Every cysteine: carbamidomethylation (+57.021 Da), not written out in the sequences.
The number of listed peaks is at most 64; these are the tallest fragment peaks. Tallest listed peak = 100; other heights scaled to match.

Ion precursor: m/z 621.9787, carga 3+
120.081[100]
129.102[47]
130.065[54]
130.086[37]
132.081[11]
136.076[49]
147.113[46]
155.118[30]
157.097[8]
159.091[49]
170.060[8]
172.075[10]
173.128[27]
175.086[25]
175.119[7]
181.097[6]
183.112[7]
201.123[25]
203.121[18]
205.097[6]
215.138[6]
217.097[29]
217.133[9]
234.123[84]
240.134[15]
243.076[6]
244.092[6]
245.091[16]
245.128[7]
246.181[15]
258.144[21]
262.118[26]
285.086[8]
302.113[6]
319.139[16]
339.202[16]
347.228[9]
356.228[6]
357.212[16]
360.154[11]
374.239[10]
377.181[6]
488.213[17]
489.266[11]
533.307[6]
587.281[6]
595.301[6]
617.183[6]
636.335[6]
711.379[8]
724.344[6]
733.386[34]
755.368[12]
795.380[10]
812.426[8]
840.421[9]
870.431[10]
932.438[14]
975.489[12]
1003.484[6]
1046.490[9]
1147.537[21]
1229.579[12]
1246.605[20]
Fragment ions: none made
Likeliest peptide: no confident match
Observed mass: 1862.914 Da

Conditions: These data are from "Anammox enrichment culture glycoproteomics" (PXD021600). Species listed for the study: Candidatus Kuenenia stuttgartensis and Candidatus Brocadia sapporoensis. Recorded for this sample: material: enrichment culture biomass. Peptides were produced with trypsin as the protease. How were the spectra acquired? On Q Exactive, using HCD.